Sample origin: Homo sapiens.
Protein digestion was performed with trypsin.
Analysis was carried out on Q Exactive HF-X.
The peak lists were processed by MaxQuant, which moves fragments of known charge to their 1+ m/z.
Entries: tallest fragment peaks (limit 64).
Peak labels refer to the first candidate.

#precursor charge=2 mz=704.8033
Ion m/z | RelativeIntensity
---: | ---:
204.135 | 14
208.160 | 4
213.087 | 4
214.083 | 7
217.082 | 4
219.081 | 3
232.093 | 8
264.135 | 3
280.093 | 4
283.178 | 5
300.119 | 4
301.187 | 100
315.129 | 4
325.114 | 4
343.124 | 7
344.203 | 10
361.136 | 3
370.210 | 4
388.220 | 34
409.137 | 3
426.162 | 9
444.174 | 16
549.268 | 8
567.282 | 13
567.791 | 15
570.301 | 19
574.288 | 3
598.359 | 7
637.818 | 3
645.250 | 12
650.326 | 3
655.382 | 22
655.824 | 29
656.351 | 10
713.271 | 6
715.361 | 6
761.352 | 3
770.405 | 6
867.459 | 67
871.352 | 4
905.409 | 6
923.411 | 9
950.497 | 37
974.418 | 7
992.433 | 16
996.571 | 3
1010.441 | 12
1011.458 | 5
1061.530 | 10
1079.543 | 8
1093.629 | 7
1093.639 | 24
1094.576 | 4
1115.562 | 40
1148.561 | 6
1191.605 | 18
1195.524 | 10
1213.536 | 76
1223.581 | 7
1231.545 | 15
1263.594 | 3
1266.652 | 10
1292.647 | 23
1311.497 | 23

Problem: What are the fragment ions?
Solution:
  204.135 y2
  213.087 internal PD
  214.083 b3-H2O
  217.082 internal SE
  232.093 b3
  283.178 y3-H2O
  301.187 y3
  343.124 b4-H2O
  361.136 b4
  370.210 y4-H2O
  388.220 y4
  444.174 b5-H3PO4
  567.282 internal PDGPLS
  598.359 y6
  655.382 y7
  713.271 b8-H3PO4
  770.405 y8
  867.459 y9
  923.411 b10-H3PO4
  950.497 y10-H3PO4
  1010.441 b11-H3PO4
  1079.543 y11-H3PO4
  1223.581 y13-H3PO4

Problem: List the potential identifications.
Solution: SGSET[Phospho]PDGPLSPGK
Probability correct: 99%

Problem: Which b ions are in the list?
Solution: b3 and b4.

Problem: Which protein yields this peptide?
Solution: MAX gene-associated protein (MGA, Q8IWI9), residues 1412 to 1425.

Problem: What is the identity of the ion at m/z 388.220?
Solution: m/z 388.220 represents y4, namely the last 4 residues (SPGK), charge 1+.

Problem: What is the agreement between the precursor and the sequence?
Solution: The computed m/z is 704.8032; the error is therefore +0.1 ppm.